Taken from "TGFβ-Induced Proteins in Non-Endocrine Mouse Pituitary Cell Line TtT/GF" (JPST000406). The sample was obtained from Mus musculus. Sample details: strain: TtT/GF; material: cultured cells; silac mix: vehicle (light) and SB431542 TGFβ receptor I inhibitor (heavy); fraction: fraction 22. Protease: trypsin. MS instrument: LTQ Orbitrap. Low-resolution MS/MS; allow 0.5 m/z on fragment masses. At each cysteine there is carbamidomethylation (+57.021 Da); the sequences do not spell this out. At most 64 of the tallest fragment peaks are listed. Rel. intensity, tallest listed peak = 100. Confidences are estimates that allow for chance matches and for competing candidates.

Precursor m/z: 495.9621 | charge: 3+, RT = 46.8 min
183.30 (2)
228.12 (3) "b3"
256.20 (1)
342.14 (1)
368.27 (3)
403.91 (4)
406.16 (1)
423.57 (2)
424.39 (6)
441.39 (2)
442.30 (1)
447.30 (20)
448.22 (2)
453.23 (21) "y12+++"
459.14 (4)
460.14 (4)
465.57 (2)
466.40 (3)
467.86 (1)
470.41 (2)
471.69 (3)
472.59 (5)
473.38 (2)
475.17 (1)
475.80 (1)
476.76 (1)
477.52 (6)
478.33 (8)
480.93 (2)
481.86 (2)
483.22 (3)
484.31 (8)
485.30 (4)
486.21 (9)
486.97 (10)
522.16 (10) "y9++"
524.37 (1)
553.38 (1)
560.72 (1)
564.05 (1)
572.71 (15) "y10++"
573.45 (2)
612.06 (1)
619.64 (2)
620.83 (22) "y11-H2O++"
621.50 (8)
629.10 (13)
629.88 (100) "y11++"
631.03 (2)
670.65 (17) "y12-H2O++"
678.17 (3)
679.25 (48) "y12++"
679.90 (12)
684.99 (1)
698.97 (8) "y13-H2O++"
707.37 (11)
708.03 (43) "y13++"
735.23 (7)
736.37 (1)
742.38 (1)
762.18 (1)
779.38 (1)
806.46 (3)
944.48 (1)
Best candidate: AGVNTVTTLVENK(+6)K(+6) [99%]
PTMs: a heavy SILAC label on K13 and a heavy SILAC label on K14; Formula: C51[13C]12H112N18O22; Error: +2.9 ppm; Intensity explained: 59%; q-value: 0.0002; Stretches of unproven order: V6-K14